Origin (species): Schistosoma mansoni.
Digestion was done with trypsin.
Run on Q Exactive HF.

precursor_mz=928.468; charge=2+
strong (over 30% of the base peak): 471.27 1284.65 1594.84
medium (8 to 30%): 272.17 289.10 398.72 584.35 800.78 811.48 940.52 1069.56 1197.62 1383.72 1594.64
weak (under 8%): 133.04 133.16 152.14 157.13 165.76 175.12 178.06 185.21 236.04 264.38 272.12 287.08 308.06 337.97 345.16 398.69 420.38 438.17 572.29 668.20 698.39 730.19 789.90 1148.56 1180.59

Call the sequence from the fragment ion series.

The uncharged mass of the precursor at m/z 928.468 (2+) is 1854.921 Da.

The y series goes from the C-terminus, and its starting value is water plus a proton (19.018):
y1 175.12: +156.10 = R
y? 471.27: +296.15 = a gap, not read here
y? 584.35: +113.08 = L/I
y? 698.39: +114.04 = N
y? 811.48: +113.09 = L/I
y? 940.52: +129.04 = E
y? 1069.56: +129.04 = E
y? 1197.62: +128.06 = Q
y? 1284.65: +87.03 = S
y? 1383.72: +99.07 = V
MH+ exceeds the last y ion by 472.21, corresponding to a gap, not read here

The b series goes from the N-terminus, and its starting value is a proton (1.007):
b? 345.16: +344.15 = a gap, not read here
b? 572.29: +227.13 = maybe A + R, or L/I + N, or Q + V; order not shown

b 345.16 plus y 1383.72 differs from the neutral mass plus two protons by 128.06 = Q

Partial sequence: {344.15}QVSQEELNL{296.15}R. Read L as L or I.

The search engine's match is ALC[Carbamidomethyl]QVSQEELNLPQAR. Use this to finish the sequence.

- ALC[Carbamidomethyl]: calculated 344.152, observed 344.15
- PQA: calculated 296.148, observed 296.15
The whole peptide comes to 1854.926 Da, against 1854.921 measured.

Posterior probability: 0.99
Assignments:
175.12: y1+
471.27: y4+
584.35: y5+
698.39: y6+
811.48: y7+
940.52: y8+
1069.56: y9+
1197.62: y10+
1284.65: y11+
1383.72: y12+
345.16: b3+
572.29: b5+
1180.59: y10-NH3+
157.13: a2+
289.10: int. C[Carbamidomethyl]Q
133.04: imm C(cam)